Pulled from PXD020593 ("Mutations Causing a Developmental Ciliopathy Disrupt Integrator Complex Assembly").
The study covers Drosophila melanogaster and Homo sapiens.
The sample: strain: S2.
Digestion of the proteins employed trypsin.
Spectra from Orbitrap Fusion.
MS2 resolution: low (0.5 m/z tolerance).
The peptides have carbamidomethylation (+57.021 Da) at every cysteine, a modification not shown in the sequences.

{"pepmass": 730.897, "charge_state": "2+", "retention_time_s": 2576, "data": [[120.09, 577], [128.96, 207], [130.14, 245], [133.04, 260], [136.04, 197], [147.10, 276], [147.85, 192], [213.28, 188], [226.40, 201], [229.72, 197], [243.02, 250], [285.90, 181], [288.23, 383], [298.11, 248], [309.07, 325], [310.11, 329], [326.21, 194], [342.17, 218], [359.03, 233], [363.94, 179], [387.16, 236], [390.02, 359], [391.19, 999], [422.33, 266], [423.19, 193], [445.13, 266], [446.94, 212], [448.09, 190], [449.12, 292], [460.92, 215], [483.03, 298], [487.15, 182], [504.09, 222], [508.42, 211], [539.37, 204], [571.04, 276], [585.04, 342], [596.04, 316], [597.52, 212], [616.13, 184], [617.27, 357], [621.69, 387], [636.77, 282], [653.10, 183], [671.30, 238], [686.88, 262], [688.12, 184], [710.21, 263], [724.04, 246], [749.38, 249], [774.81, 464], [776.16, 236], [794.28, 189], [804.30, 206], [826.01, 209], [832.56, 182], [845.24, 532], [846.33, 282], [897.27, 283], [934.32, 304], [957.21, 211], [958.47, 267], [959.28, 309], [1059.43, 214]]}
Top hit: DNCLLDLLLPFK (99%)
Elemental formula: C67H109N15O19S; Intensity explained: 25%; Bond coverage: 7 of 11; Species: Drosophila melanogaster; Measured neutral mass: 1459.779 Da; Residues whose order the peaks leave open: D1-C3, D6-L7, P10-F11
What each peak is:
m/z 147.10: y1
m/z 391.19: y3
m/z 504.09: y4
m/z 617.27: y5
m/z 845.24: y7
m/z 958.47: y8
m/z 390.02: b3
m/z 616.13: b5
m/z 128.96: y1-H2O
m/z 120.09: immonium F
m/z 846.33: y7 M+1